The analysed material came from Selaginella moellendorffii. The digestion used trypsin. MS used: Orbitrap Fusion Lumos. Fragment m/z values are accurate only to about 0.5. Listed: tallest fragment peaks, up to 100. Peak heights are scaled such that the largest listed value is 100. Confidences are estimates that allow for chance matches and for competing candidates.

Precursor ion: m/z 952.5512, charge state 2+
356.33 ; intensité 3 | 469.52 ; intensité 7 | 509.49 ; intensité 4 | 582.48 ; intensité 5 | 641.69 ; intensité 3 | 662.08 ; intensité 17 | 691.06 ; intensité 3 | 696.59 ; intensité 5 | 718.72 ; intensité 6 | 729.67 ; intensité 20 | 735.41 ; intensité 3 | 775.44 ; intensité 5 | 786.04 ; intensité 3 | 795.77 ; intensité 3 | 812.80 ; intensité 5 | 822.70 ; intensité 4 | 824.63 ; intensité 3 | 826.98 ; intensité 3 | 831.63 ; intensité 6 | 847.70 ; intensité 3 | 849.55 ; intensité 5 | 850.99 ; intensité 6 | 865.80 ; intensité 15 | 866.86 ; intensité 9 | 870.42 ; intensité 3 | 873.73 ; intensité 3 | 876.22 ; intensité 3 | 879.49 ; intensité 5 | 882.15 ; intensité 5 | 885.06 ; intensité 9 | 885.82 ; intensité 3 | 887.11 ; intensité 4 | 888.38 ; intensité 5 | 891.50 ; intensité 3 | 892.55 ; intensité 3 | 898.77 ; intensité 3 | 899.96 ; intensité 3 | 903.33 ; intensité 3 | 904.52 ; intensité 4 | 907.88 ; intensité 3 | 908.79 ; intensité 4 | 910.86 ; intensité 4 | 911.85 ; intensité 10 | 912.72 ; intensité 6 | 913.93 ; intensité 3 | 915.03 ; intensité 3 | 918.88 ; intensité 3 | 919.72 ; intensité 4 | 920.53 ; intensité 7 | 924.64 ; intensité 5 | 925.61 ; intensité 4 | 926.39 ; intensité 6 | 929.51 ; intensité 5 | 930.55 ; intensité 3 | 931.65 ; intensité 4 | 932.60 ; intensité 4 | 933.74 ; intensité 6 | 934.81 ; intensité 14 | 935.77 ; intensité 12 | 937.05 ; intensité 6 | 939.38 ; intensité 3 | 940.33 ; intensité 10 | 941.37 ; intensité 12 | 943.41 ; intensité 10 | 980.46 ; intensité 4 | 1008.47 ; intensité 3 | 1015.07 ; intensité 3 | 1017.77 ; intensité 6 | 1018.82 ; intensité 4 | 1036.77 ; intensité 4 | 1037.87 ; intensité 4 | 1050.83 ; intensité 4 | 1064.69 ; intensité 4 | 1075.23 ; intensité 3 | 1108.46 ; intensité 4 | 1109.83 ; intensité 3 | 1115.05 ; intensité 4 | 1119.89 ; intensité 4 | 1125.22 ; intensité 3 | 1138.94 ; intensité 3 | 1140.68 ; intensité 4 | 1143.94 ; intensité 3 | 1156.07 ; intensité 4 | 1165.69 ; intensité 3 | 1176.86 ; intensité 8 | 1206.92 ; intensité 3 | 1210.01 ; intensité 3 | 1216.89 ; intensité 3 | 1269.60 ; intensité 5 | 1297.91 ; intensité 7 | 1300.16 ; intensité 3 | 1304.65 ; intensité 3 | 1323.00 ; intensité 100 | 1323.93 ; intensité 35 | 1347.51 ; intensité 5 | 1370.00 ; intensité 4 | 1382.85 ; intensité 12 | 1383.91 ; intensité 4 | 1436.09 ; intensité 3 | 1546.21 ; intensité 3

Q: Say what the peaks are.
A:
ion	m/z
b3	356.33
b4	469.52
b5	582.48
y14 2+	662.08
y6	696.59
y7	795.77
b18 2+	865.80
b9	924.64
p-H2O 2+	943.41
b12	1109.83
y12	1138.94
y14	1323.00
y14 isotope	1323.93
y15	1436.09
b16	1546.21

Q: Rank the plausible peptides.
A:
#1 ELILIPSTGGGAVSHLIAR, probability 0.99

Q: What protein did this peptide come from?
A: Uncharacterized protein (SELMODRAFT_444669, D8SBZ1), residues 294 to 312 (other genes whose proteins hold it: 1).

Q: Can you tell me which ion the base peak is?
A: The m/z 1323.00 peak is y14, meaning the last 14 residues (PSTGGGAVSHLIAR), charge 1+.